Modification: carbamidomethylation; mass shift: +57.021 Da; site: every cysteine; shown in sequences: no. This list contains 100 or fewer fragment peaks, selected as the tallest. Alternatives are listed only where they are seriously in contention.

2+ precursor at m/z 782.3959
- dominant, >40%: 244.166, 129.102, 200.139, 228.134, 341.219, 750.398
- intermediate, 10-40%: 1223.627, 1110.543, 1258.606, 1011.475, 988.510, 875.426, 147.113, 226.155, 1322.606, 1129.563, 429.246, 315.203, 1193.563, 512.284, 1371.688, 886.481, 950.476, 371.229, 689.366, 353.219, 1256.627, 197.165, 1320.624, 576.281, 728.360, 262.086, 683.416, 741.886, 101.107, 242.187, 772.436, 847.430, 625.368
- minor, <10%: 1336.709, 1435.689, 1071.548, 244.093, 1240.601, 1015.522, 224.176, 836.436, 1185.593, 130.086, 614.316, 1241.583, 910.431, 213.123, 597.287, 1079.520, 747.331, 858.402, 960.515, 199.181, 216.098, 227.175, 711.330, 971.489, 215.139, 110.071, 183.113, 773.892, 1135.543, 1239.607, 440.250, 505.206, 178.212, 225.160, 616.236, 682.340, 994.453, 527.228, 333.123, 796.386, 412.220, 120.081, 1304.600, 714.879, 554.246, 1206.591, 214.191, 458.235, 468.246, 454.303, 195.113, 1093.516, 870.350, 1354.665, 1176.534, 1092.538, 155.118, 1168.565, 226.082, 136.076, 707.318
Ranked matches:
#1 KLENENFLM[Oxidation]NAPK: confident
PTMs: oxidation on M9
Formula: C68H110N18O22S
Theoretical neutral mass: 1562.7763 Da
Mass error: +0.6 ppm
Bonds covered: 12 of 12
Precursor neutral mass: 1562.777 Da
Peak labels: 147.113 = y1 | 244.166 = y2 | 315.203 = y3 | 429.246 = y4 | 576.281 = y5 | 689.366 = y6 | 836.436 = y7 | 950.476 = y8 | 1079.520 = y9 | 1193.563 = y10 | 597.287 = y10 2+ | 1322.606 = y11 | 1435.689 = y12 | 242.187 = b2 | 371.229 = b3 | 614.316 = b5 | 728.360 = b6 | 875.426 = b7 | 988.510 = b8 | 1135.543 = b9 | 1320.624 = b11 | 129.102 = y1-H2O | 130.086 = y1-NH3 | 226.155 = y2-H2O | 412.220 = y4-NH3 | 512.284 = y5-CH4SO | 625.368 = y6-CH4SO | 772.436 = y7-CH4SO | 886.481 = y8-CH4SO | 1015.522 = y9-CH4SO | 1129.563 = y10-CH4SO | 1176.534 = y10-NH3 | 1258.606 = y11-CH4SO | 1304.600 = y11-H2O | 1371.688 = y12-CH4SO | 224.176 = b2-H2O | 225.160 = b2-NH3 | 353.219 = b3-H2O | 468.246 = b4-NH3 | 711.330 = b6-NH3 | 858.402 = b7-NH3 | 971.489 = b8-NH3 | 1071.548 = b9-CH4SO | 1185.593 = b10-CH4SO | 1256.627 = b11-CH4SO | 101.107 = a1 | 214.191 = a2 | 847.430 = a7 | 960.515 = a8 | 750.398 = precursor-CH4SO 2+ | 333.123 = int. M[Oxidation]NA | 505.206 = int. NENF | 120.081 = Imm-F

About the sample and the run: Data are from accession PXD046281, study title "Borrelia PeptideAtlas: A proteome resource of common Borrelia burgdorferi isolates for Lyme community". In terms of species, the sample is from Borreliella burgdorferi. Experimental condition: run type: fraction series; strain: B31-5A4; extract: total proteome, high pH reversed-phase fractionation; fraction: fraction 1.